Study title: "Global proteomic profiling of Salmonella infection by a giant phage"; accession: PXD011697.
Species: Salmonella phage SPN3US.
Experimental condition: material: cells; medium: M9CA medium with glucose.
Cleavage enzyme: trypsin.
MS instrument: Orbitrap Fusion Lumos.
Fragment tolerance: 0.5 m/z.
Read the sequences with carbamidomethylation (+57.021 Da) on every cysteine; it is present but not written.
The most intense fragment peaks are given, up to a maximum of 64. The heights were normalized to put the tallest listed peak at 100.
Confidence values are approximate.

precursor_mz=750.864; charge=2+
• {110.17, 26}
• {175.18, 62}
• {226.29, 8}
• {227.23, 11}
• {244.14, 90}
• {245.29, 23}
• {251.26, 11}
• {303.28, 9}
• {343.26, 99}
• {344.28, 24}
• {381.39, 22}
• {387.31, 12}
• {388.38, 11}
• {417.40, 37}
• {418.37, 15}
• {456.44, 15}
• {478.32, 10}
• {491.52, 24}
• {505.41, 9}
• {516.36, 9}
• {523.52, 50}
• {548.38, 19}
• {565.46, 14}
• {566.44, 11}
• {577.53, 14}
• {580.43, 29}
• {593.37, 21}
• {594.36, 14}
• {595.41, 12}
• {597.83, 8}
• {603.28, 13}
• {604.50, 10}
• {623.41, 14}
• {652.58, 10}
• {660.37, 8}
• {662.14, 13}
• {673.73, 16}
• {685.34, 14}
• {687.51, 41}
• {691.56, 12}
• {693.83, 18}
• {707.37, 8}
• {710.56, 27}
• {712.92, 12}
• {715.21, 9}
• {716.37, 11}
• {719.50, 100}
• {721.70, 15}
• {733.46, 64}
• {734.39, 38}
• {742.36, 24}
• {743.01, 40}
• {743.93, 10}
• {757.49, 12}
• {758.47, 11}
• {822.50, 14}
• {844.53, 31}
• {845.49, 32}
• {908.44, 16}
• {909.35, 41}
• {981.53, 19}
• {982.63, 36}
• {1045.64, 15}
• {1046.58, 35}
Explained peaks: 175.18 y1; 303.28 y2; 417.40 y3; 603.28 y5; 908.44 y8; 1045.64 y9; 523.52 y9^2+; 244.14 b2; 343.26 b3; 456.44 b4; 593.37 b5; 733.46 b7-H2O; 110.17 imm H; 734.39 b7-H2O isotope
Candidate peptides:
- DQVLHSAM[Oxidation]ADNKR: 99%
Calculated monoisotopic mass: 1499.7151 Da; Matched intensity: 37%; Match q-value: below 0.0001; Protein's organism: Salmonella phage; Observed mass: 1499.713 Da